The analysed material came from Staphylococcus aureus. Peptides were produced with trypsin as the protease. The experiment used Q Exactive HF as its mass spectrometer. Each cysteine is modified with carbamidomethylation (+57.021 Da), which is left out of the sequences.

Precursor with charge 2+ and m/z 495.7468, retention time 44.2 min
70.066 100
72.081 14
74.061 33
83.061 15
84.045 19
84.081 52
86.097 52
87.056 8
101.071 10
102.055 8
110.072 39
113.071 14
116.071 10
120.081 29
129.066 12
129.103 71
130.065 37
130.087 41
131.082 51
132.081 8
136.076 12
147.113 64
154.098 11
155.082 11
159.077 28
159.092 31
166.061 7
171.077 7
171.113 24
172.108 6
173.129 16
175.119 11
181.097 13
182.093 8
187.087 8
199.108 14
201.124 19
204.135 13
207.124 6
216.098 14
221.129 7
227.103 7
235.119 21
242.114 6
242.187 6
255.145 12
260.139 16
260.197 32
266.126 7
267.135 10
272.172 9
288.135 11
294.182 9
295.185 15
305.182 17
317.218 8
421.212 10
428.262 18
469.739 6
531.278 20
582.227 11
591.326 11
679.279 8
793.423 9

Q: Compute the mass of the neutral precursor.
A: (m/z − 1.00728) × 2 = 989.479 Da.

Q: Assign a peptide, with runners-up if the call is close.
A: PTFNPETGK (very high, 99%)

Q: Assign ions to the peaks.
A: [(147.113, "y1 +K"), (204.135, "y2 +G"), (305.182, "y3 +T"), (531.278, "y5 +PE"), (199.108, "b2 +PT"), (129.103, "y1-H2O"), (130.087, "y1-NH3"), (181.097, "b2-H2O"), (171.113, "a2"), (70.066, "Imm-P"), (74.061, "Imm-T"), (84.045, "Imm-E-H2O"), (84.081, "Imm-K-NH3"), (87.056, "Imm-N"), (102.055, "Imm-E"), (120.081, "Imm-F")]